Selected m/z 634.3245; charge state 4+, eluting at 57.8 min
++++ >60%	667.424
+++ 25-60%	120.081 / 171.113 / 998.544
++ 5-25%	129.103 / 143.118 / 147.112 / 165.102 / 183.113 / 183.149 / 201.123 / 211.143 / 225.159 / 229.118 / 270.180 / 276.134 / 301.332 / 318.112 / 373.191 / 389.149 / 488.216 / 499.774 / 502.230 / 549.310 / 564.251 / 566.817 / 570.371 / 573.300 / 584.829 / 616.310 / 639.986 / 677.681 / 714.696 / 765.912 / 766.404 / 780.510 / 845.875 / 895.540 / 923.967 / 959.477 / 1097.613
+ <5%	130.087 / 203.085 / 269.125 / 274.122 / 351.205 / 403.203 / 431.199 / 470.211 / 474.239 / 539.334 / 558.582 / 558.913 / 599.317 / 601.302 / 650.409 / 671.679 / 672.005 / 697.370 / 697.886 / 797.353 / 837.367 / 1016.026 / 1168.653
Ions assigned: 120.081: immonium F, 129.103: y1-H2O+, 130.087: y1-NH3+, 147.112: y1+, 201.123: a2+, 229.118: b2+, 599.317: b5-H2O+, 616.310: y16+++, 639.986: y17+++, 677.681: y18+++, 697.370: y12++, 765.912: y13++, 923.967: y16++, 959.477: y17++, 1016.026: y18++
Matches:
- EVFQIASNDHDAAINRYSRLSK (90%)
PTMs: none
Calculated monoisotopic mass: 2533.2673 Da
Matched intensity: 20%
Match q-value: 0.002
Order not fixed by the main ion series: E1-V2, F3-Q4, S7-D9, D11-S21
Probable second peptide in the scan: VAVCDIPPRGLK/2 at m/z 634.36, with 171.113: b2+, 270.180: b3+, 373.191: b4+, 488.216: b5+, 570.371: y5+, 601.302: b6+, 667.424: y6+, 780.510: y7+, 895.540: y8+, 998.544: y9+, 1097.613: y10+, 1168.653: y11+

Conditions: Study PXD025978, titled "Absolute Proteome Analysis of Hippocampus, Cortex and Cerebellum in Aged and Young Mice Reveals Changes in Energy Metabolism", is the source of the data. The sample was obtained from Mus musculus. Sample conditions: strain: C57BL/10J; extract: SDS lysate, MED FASP LysC and trypsin digest. Enzymatic digestion was performed using trypsin. Instrument = Q Exactive HF; fragmentation = HCD.